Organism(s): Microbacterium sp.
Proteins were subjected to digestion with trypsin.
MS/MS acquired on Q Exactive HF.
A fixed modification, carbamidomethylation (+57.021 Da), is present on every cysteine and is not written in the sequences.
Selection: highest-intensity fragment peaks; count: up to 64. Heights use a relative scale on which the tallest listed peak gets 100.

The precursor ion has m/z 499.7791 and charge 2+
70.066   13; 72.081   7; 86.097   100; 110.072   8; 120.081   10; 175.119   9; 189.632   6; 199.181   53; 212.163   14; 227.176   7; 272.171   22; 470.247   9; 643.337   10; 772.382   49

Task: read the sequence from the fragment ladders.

At charge 2+, a precursor m/z of 499.7791 gives a neutral mass of 997.544 Da.

Start at 19.018 (water plus a proton) and follow the y series from the C-terminus:
y1 175.119: +156.101 = R
y2 272.171: +97.052 = P
y(n) 643.337: +371.166 = a stretch of undetermined residues
y(n) 772.382: +129.045 = E
Going from the last y ion to the whole peptide (MH+): 226.17 = a mass that would fit L/I + L/I

Combined: {226.17}E{371.166}PR. These steps give only the mass of each gap.

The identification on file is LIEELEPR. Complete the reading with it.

226.17 = LI (calculated 226.168)
371.166 = ELE (calculated 371.169)
Its calculated mass is 997.544 Da, and the precursor gives 997.544.

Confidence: firm, 99%
Annotation: 70.066 imm P; 86.097 imm L/I; 175.119 y1; 199.181 a2; 227.176 b2; 272.171 y2; 643.337 y5; 772.382 y6